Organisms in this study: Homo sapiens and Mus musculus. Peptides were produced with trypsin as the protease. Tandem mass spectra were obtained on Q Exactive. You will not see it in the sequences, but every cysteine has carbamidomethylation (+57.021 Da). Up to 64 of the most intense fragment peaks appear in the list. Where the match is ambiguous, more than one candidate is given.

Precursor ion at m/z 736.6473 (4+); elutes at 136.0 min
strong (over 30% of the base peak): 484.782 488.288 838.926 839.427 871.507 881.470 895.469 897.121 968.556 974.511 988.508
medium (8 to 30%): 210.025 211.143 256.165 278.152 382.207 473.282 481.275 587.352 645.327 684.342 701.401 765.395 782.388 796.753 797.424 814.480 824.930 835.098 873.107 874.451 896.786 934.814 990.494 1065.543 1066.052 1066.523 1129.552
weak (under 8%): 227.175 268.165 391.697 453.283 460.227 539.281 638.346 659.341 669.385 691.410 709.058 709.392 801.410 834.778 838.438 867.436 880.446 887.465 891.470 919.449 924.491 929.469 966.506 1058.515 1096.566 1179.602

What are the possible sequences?
  DLNRGQIIGEGRYGFLWPGLNVPLMK: 99%

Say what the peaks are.
211.143  PL internal
227.175  II internal
268.165  PGL internal
278.152  y2
382.207  PGLN internal
481.275  PGLNV internal
484.782  y9 2+
488.288  y4
587.352  y5
659.341  b17 3+
684.342  b6
701.401  y6
765.395  b14 2+
797.424  b7
814.480  y7
838.926  b15 2+
839.427  b15 2+ M+1
871.507  y8
895.469  b16 2+
968.556  y9
988.508  b17 2+
1065.543  b19 2+
1066.052  b19 2+ M+1
1096.566  b10

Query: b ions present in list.
b6, b7, b10, b14, b15, b16, b17 and b19.

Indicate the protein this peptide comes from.
Small ribosomal subunit protein uS5m (MRPS5, P82675, Homo sapiens), residues 125 to 150.

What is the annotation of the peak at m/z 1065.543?
The identity of the m/z 1065.543 peak is b19 2+: the first 19 residues (DLNRGQIIGEGRYGFLWPG), charge 2+.

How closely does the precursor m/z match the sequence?
The calculated value is m/z 736.6470, and the resulting error is +0.4 ppm.